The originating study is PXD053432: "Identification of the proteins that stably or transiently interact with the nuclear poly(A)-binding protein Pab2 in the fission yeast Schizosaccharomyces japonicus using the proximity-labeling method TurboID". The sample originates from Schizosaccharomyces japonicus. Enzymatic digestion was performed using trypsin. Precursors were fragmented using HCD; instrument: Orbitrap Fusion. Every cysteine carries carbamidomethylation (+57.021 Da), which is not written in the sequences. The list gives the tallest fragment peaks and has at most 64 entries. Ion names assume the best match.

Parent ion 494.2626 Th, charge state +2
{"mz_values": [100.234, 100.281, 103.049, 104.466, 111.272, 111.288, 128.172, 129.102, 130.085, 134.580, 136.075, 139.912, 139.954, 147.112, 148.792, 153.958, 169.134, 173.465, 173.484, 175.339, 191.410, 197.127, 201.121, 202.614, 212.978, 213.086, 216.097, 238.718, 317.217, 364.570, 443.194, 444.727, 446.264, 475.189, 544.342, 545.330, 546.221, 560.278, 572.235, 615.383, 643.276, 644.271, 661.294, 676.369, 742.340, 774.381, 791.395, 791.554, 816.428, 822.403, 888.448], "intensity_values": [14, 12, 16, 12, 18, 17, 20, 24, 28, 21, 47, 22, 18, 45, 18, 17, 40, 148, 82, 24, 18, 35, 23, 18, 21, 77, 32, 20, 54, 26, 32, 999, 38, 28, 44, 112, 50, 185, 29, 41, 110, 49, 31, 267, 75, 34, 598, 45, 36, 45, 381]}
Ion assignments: 444.727 is y8++; 791.395 is y7; 888.448 is y8; 676.369 is y6; 545.330 is y5; 643.276 is PDMVEA internal; 213.086 is PD internal; 742.340 is b7; 317.217 is y3; 147.112 is y1; 169.134 is a2; 446.264 is y4; 197.127 is b2; 443.194 is b4; 572.235 is PDMVE internal; 130.085 is y1-NH3; 129.102 is y1-H2O
Proposed peptide: VPDMVEAVK 99%
PTMs: none | Elemental formula: C43H74N10O14S | Intensity explained: 70% | Bond coverage: 8 of 8 | Taxon: Schizosaccharomyces japonicus | Order not shown by the fragments: none